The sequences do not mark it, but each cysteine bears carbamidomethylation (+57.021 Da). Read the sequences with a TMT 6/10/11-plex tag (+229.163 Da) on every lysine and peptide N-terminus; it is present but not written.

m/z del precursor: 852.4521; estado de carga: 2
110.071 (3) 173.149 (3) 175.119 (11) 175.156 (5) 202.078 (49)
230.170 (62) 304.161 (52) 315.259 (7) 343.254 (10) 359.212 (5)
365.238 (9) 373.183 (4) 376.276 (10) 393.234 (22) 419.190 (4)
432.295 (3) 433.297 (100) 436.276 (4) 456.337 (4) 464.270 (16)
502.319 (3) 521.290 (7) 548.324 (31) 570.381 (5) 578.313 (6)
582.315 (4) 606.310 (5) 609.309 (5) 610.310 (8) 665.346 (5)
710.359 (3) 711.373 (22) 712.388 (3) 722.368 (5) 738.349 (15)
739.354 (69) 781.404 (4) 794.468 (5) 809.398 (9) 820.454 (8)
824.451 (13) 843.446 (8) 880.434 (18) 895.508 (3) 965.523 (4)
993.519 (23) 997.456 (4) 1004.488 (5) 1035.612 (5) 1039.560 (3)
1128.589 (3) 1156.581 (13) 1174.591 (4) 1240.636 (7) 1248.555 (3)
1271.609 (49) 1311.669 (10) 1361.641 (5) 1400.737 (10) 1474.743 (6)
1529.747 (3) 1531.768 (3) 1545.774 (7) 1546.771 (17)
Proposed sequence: ILNHSIQYSN[+0.9840]ER - 0.99
Formula: C71[13C]4H119N20[15N]O24; Theoretical neutral mass: 1702.8841 Da; Precursor error: +3.2 ppm; Bonds covered: 9 of 11; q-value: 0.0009
Labelled peaks: 110.071 -> imm H; 175.119 -> y1; 230.170 -> cleaved tag; 304.161 -> y2; 315.259 -> a1; 343.254 -> b1; 419.190 -> y3; 456.337 -> b2; 570.381 -> b3; 794.468 -> b5; 843.446 -> precursor-H2O^2; 997.456 -> y8; 1035.612 -> b7; 1248.555 -> y10; 1361.641 -> y11; 1400.737 -> b10

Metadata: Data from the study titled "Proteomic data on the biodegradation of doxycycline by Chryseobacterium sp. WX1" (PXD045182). This sample is of Chryseobacterium sp. P567 origin. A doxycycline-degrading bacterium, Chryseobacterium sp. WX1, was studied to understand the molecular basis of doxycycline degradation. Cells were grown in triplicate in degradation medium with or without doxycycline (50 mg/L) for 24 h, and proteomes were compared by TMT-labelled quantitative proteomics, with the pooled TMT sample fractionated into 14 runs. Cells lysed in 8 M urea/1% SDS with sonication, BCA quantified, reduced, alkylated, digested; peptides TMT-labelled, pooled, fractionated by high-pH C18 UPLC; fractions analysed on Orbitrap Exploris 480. Recorded for this sample: strain: WX1; material: cells; time: 24 h; medium: doxycycline degradation medium. Cleaved with trypsin. The mass spectrometer used was Orbitrap Exploris 480, with HCD as the fragmentation method.